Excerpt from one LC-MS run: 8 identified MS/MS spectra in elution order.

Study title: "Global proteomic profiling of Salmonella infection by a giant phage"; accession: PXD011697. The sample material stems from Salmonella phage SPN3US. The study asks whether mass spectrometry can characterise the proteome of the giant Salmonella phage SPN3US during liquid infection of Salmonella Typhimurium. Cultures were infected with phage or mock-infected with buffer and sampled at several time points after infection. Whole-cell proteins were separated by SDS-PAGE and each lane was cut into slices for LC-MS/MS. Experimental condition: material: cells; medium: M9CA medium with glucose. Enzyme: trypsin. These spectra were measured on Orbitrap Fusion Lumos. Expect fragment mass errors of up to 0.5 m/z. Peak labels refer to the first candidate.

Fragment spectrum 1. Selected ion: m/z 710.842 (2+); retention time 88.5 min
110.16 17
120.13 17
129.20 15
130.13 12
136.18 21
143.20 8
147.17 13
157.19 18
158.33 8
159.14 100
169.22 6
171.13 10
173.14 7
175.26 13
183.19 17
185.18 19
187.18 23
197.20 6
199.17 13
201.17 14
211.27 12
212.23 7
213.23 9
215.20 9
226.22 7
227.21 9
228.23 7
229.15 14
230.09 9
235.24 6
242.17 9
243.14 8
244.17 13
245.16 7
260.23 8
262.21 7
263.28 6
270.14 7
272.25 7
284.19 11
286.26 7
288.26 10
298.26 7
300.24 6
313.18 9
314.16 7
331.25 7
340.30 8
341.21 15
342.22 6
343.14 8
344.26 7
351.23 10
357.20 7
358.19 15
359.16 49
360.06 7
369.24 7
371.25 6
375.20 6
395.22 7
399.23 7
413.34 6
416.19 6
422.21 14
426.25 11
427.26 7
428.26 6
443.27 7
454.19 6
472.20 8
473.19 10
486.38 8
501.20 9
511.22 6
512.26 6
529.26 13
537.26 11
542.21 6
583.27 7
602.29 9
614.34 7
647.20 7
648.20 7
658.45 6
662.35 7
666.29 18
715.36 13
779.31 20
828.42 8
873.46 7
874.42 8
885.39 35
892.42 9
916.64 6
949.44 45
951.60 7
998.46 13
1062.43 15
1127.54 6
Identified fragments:
- 147.17: y(1)
- 351.23: y(3)
- 422.21: y(4)
- 537.26: y(5)
- 666.29: y(6)
- 779.31: y(7)
- 892.42: y(8)
- 949.44: y(9)
- 1062.43: y(10)
- 173.14: b(2)
- 359.16: b(3)
- 472.20: b(4)
- 529.26: b(5)
- 1127.54: b(11)
- 129.20: y(1)-H2O
- 648.20: y(6)-H2O
- 874.42: y(8)-H2O
- 341.21: b(3)-H2O
- 454.19: b(4)-H2O
- 511.22: b(5)-H2O
- 501.20: a(5)
- 614.34: a(6)
- 159.14: immonium W
- 360.06: b(3) isotope
Match: DGWLGLLEDAGM[Oxidation]K - 99%
Molecular formula: C62H97N15O21S
Cleavages seen: 11 of 12
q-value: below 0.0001
Order not shown by the fragments: D1-G2

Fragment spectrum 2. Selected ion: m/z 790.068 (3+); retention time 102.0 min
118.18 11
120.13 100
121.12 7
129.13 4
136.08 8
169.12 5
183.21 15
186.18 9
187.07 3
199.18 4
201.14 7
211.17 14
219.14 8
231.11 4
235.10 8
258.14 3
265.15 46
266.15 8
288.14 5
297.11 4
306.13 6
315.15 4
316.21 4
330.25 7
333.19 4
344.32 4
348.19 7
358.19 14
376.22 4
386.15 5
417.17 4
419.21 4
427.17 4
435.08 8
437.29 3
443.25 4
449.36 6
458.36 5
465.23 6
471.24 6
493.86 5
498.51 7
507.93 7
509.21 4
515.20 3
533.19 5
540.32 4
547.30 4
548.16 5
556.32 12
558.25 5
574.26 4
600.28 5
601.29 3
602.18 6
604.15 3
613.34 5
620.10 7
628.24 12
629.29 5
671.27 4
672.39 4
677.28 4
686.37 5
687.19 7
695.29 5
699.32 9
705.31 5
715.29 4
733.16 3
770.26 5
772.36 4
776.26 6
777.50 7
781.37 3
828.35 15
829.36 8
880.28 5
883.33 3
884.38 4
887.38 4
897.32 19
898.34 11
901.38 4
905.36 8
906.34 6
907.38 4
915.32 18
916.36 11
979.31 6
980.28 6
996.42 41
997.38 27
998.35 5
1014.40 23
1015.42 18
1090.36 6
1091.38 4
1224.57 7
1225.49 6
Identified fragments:
- 118.18: y(1)
- 265.15: y(2)
- 884.38: y(8)
- 997.38: y(9)
- 465.23: b(4)
- 628.24: b(5)
- 699.32: b(6)
- 828.35: b(7)
- 915.32: b(8)
- 1014.40: b(9)
- 556.32: b(10)++
- 1224.57: b(11)
- 686.37: b(12)++
- 897.32: b(8)-H2O
- 996.42: b(9)-H2O
- 199.18: a(2)
- 120.13: immonium F
- 136.08: immonium Y
- 629.29: b(5) isotope
- 829.36: b(7) isotope
- 898.34: b(8)-H2O isotope
- 916.36: b(8) isotope
- 998.35: y(9) isotope
- 1015.42: b(9) isotope
- 1225.49: b(11) isotope
Match: LLTHYAESVPIFLSM[Oxidation]AEGQFV - 99%
Molecular formula: C110H166N24O32S
Cleavages seen: 12 of 20
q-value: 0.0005
Order not shown by the fragments: L1-H4, S14-Q19

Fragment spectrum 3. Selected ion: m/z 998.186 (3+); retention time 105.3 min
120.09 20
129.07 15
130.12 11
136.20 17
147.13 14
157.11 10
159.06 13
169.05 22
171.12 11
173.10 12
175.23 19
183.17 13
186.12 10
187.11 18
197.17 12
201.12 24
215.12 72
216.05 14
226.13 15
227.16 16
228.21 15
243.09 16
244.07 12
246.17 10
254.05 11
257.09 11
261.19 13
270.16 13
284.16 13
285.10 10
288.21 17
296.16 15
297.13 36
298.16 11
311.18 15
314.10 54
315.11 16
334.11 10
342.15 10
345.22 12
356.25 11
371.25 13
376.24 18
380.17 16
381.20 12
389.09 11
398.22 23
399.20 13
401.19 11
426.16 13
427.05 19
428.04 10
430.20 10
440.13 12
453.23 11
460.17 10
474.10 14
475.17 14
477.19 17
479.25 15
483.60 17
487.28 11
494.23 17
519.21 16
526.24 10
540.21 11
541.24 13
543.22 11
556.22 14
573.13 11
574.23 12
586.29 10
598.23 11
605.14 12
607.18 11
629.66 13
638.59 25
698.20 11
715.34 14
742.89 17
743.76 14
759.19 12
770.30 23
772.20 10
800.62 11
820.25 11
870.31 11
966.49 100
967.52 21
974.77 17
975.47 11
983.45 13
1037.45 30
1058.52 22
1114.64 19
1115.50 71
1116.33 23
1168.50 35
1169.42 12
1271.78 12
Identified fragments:
- 288.21: y(2)
- 345.22: y(3)
- 770.30: y(8)
- 966.49: y(10)
- 1037.45: y(11)
- 1168.50: y(12)
- 215.12: b(2)
- 314.10: b(3)
- 477.19: b(4)
- 574.23: b(5)
- 759.19: b(7)
- 556.22: b(5)-H2O
- 187.11: a(2)
- 967.52: y(10) isotope
- 1169.42: y(12) isotope
Match: TLVYPANM[Oxidation]TDSSTQLSVMAPVGAALLGLR - 90%
Molecular formula: C130H218N34O42S2
Cleavages seen: 11 of 28
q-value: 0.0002
Order not shown by the fragments: T1-L2, A6-N7, M8-V17, P20-V21, G22-L26, L28-R29

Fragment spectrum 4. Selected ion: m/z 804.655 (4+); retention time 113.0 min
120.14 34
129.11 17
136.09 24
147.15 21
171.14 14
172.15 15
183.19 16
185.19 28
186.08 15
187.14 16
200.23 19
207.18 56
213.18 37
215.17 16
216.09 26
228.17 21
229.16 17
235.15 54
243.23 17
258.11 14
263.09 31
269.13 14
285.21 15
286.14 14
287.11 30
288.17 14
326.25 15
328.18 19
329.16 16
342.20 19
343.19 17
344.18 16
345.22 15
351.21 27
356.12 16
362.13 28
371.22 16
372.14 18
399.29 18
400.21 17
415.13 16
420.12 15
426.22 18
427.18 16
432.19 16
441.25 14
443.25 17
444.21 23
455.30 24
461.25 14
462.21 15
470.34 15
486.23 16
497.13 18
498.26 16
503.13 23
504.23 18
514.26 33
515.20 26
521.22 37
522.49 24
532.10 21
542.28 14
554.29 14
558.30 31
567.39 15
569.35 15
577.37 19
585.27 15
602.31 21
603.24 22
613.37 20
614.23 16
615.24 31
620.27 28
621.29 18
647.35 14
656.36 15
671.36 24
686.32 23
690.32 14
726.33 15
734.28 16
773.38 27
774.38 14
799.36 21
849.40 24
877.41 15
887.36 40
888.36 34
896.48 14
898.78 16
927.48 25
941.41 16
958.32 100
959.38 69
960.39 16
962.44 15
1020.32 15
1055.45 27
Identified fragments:
- 147.15: y(1)
- 351.21: y(3)
- 514.26: y(4)
- 615.24: y(5)
- 686.32: y(6)
- 773.38: y(7)
- 887.36: y(8)
- 958.32: y(9)
- 235.15: b(2)
- 521.22: b(5)
- 620.27: b(6)
- 877.41: b(9)
- 129.11: y(1)-H2O
- 941.41: y(9)-NH3
- 432.19: b(4)-H2O
- 602.31: b(6)-H2O
- 603.24: b(6)-NH3
- 690.32: b(7)-NH3
- 207.18: a(2)
- 120.14: immonium F
- 136.09: immonium Y
- 774.38: y(7) isotope
- 959.38: y(9) isotope
Match: SFSQAVSGLNAAATNLDVIGNNIANSATYGFK - 90%
Molecular formula: C140H219N39O48
Cleavages seen: 12 of 31
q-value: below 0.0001
Order not shown by the fragments: S1-F2, S3-A5, S7-L9, N10-I23, G30-F31

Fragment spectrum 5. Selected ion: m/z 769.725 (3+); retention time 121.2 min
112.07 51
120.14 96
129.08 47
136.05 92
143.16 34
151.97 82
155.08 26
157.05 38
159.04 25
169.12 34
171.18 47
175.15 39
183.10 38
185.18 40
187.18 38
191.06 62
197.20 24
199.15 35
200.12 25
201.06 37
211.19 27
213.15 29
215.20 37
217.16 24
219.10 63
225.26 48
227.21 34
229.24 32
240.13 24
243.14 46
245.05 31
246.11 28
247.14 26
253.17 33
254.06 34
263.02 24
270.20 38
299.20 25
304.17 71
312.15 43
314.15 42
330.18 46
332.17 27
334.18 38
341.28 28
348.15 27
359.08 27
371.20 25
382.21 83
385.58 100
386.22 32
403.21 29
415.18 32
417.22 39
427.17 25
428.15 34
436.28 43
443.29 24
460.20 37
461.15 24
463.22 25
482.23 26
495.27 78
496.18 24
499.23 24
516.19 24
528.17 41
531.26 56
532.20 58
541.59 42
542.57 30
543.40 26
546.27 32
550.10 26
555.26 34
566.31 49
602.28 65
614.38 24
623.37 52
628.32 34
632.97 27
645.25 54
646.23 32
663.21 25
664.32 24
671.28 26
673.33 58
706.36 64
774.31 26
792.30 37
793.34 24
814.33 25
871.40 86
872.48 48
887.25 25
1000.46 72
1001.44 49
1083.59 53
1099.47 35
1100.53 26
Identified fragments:
- 175.15: y(1)
- 246.11: y(2)
- 359.08: y(3)
- 460.20: y(4)
- 531.26: y(5)
- 602.28: y(6)
- 673.33: y(7)
- 871.40: y(9)
- 1000.46: y(10)
- 1099.47: y(11)
- 219.10: b(2)
- 463.22: b(4)
- 663.21: b(6)
- 792.30: b(7)
- 157.05: y(1)-H2O
- 774.31: b(7)-H2O
- 191.06: a(2)
- 550.10: b(5) or y(11)++
- 645.25: b(6)-H2O or b(12)-H2O++
- 120.14: immonium F
- 793.34: b(7) isotope
- 872.48: y(9) isotope
- 1001.44: y(10) isotope
- 1100.53: y(11) isotope
Match: AFDESIEIGVM[Oxidation]VETPAAATIAR - 99%
Molecular formula: C100H163N25O35S
Cleavages seen: 14 of 21
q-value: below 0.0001
Order not shown by the fragments: A1-F2, D3-E4, S5-I6, I8-M11, T14-P15

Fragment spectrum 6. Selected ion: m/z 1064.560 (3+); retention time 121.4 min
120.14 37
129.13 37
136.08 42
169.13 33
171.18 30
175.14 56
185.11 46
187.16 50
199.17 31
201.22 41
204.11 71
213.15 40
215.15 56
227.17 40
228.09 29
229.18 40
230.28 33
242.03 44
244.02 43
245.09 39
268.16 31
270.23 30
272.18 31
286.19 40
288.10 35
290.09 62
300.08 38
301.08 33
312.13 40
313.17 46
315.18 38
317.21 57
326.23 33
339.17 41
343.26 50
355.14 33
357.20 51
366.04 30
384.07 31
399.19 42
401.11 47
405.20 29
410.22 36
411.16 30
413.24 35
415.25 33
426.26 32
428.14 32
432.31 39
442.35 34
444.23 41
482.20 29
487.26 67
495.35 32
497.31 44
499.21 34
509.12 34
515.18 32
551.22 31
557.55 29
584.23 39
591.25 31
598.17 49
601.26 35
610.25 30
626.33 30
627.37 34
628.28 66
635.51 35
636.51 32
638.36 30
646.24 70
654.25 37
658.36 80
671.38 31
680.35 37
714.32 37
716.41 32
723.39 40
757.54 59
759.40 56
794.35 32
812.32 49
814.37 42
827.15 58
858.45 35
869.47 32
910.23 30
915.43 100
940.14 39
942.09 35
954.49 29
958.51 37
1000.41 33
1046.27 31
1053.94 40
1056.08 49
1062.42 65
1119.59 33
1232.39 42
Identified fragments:
- 204.11: y(2)
- 317.21: y(3)
- 487.26: y(5)
- 601.26: y(6)
- 658.36: y(7)
- 757.54: y(8)
- 858.45: y(9)
- 915.43: y(10)
- 1062.42: y(11)
- 405.20: b(4)
- 646.24: b(6)
- 759.40: b(7)
- 958.51: b(9)
- 175.14: a(2)
Match: TTTTQLLAQWSQLLGETSAVM[Oxidation]GTVGNGLLGK - 90%
Molecular formula: C138H231N37O47S
Cleavages seen: 13 of 30
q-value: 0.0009
Order not shown by the fragments: Q5-L6, A8-Q9, W10-V20, G27-L28, G30-K31

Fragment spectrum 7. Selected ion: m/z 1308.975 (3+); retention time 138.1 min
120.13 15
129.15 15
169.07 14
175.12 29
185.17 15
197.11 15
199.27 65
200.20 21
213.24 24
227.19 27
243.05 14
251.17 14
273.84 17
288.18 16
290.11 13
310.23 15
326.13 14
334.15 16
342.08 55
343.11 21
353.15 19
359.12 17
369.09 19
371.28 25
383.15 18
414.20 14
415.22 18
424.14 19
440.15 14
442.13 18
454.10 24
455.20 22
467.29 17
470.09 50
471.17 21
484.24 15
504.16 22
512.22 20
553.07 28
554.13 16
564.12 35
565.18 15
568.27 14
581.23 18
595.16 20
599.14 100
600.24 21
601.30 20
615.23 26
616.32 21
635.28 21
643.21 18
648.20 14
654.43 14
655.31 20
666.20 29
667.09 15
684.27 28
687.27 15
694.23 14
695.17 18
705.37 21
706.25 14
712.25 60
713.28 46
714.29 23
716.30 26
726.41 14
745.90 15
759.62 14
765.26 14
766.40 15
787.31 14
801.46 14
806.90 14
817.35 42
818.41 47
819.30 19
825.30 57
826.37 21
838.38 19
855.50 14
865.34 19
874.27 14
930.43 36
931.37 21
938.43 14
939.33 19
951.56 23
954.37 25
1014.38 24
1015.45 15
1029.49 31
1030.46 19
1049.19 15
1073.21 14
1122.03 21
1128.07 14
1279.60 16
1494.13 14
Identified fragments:
- 175.12: y(1)
- 343.11: y(3)
- 251.17: y(5)++
- 615.23: y(7)
- 716.30: y(8)
- 817.35: y(9)
- 930.43: y(10)
- 1029.49: y(11)
- 1279.60: y(13)
- 951.56: y(18)++
- 1122.03: y(21)++
- 1494.13: y(27)++
- 227.19: b(2)
- 568.27: b(5)
- 825.30: b(7)
- 938.43: b(8)
- 326.13: y(3)-NH3
- 383.15: y(4)-NH3
- 826.37: b(7) isotope
- 931.37: y(10) isotope
- 1030.46: y(11) isotope
Match: LIPDEQEIIEQTLC[Carbamidomethyl]ELVDEMSC[Carbamidomethyl]HLVLTTGGTGPAR - 90%
Molecular formula: C166H274N44O59S3
Cleavages seen: 15 of 34
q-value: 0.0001
Order not shown by the fragments: P3-E5, Q6-E7, I9-C14, E15-V17, D18-C22, H23-L24, T31-G32, P33-A34

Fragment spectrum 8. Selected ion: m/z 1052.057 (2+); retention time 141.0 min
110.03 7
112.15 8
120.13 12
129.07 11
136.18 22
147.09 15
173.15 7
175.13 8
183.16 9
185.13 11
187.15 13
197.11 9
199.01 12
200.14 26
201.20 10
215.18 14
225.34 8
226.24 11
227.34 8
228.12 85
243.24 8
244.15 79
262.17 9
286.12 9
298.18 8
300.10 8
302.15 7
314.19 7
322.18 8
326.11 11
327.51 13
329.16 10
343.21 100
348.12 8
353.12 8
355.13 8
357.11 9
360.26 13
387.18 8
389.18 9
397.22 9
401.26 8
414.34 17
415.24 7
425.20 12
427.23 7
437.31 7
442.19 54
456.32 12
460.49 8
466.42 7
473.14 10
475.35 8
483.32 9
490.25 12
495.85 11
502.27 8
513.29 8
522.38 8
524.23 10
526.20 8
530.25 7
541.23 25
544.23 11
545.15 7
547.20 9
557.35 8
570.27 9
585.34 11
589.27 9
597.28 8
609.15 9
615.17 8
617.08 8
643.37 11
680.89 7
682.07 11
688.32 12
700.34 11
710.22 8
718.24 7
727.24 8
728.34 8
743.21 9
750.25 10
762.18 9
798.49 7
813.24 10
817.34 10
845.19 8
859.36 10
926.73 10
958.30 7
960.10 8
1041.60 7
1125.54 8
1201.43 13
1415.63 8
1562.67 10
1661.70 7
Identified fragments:
- 147.09: y(1)
- 244.15: y(2)
- 343.21: y(3)
- 456.32: y(4)
- 585.34: y(5)
- 700.34: y(6)
- 1041.60: y(9)
- 1415.63: y(12)
- 1562.67: y(13)
- 228.12: b(2)
- 442.19: b(4)
- 541.23: b(5)
- 688.32: b(6)
- 129.07: y(1)-H2O
- 326.11: b(3)-NH3
- 425.20: b(4)-NH3
- 524.23: b(5)-NH3
- 200.14: a(2)
- 513.29: a(5)
- 120.13: immonium F
Match: NLDVVFTIC[Carbamidomethyl]DLLDEIVPK - 98%
Molecular formula: C95H155N21O30S
Cleavages seen: 11 of 17
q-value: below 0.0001
Order not shown by the fragments: N1-L2, D3-V4, T7-C9, D10-L12